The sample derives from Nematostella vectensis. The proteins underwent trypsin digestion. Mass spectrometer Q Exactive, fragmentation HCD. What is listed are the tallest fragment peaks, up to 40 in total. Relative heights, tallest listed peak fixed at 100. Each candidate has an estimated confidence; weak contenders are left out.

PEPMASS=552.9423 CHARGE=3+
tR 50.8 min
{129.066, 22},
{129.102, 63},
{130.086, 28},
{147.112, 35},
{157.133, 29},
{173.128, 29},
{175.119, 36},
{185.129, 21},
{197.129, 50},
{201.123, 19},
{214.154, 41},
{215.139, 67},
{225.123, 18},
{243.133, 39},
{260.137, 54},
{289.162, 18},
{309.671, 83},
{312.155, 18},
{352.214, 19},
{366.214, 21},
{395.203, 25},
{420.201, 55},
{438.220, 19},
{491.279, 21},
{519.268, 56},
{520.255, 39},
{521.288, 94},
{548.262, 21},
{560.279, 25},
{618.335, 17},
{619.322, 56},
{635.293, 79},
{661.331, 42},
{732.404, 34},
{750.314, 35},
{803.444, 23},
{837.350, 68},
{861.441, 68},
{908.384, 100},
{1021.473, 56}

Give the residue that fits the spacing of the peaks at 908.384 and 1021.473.
A difference of 113.089 is observed; it matches leucine or isoleucine (L/I), residue mass 113.084.

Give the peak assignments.
175.119 [y1 +R] | 289.162 [y2 +N] | 420.201 [y3 +M] | 548.262 [y4 +Q] | 635.293 [y5 +S] | 750.314 [y6 +D] | 837.350 [y7 +S] | 908.384 [y8 +A] | 1021.473 [y9 +I] | 225.123 [b2-NH3] | 519.268 [b5-H2O] | 520.255 [b5-NH3] | 260.137 [b5-H2O++] | 618.335 [b6-H2O] | 309.671 [b6-H2O++] | 732.404 [b7-NH3] | 366.214 [b7-H2O++] | 803.444 [b8-NH3] | 214.154 [a2] | 157.133 [int IA-CO] | 185.129 [int IA] | 395.203 [int ASHV]

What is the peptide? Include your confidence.
QIASHVIASDSQMNR
Probability correct: 0.99

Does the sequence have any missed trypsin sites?
No site was missed.